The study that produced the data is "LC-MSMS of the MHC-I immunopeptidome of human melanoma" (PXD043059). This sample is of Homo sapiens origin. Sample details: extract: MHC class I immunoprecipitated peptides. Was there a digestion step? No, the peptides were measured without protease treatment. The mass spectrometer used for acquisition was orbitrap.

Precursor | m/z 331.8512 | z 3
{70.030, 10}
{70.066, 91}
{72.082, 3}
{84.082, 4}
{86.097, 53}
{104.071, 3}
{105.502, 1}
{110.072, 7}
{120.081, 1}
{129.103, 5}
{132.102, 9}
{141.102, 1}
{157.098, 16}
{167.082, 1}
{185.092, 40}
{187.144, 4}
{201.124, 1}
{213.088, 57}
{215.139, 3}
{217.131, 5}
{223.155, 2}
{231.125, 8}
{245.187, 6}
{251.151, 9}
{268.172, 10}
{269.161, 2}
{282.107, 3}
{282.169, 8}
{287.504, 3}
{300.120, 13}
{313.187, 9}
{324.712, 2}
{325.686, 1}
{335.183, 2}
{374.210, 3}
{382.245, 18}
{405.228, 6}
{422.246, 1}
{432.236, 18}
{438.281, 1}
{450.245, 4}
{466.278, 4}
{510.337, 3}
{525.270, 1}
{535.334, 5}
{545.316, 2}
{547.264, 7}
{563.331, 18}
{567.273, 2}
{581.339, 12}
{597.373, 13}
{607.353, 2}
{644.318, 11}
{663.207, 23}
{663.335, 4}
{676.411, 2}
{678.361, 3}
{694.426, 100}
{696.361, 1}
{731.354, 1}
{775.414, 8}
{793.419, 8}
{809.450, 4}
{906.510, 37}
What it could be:
  SPDPSKHLL: 99%
Theoretical neutral mass: 992.5291 Da
Mass error: +2.7 ppm
Matched intensity: 74%
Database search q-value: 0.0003
Protein: Leucine-rich repeat serine/threonine-protein kinase 1 (LRRK1, Q38SD2)
Location: 228-236
Neutral mass: 992.532 Da
Residues the ladder does not order: none
Assigned peaks:
mz,ion
70.066,immonium P
84.082,immonium K-NH3
86.097,immonium L/I
110.072,immonium H
132.102,y1
157.098,a2
167.082,b2-H2O
185.092,b2
213.088,int(PD)
223.155,int(HL-CO)
245.187,y2
251.151,int(HL)
282.107,b3-H2O
300.120,b3
313.187,int(PSK)
382.245,y3
405.228,y7²⁺
450.245,int(PSKH)
466.278,int(SKHL)
510.337,y4
525.270,int(PDPSK)
563.331,int(PSKHL)
597.373,y5
676.411,y6-H2O
694.426,y6
731.354,b7-H2O
809.450,y7
906.510,y8